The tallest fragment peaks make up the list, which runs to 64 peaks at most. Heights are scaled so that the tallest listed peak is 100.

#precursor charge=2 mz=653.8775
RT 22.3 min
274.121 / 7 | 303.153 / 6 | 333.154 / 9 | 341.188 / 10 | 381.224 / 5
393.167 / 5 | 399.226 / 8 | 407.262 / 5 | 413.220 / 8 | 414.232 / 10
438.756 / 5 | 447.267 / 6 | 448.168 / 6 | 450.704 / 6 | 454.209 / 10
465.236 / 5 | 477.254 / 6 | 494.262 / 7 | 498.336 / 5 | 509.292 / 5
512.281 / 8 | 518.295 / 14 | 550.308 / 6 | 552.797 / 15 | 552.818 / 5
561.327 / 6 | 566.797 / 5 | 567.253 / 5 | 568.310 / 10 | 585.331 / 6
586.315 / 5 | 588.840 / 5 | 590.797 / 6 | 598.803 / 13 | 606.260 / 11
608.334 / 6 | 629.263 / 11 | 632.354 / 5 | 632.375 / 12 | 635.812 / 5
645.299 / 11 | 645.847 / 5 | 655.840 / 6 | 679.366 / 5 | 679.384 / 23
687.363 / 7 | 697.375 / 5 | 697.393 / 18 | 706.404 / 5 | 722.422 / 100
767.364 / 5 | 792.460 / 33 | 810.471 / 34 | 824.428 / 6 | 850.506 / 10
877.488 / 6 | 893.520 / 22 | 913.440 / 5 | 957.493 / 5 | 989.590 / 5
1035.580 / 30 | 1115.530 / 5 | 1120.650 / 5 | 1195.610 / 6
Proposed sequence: SVNIK[+43.0058]PLVTHR [tentative]
Measured neutral mass: 1305.740 Da
Annotated peaks: 413.220 [y3], 414.232 [b4], 438.756 [y7-NH3++], 447.267 [y7++], 568.310 [b5-NH3], 585.331 [b5], 722.422 [y6], 893.520 [y7], 989.590 [y8-NH3], 1120.650 [y9]

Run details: Conditions of this sample: organism: Macaca fascicularis; material: sperm. The proteins underwent trypsin digestion. Spectrometer: timsTOF Pro.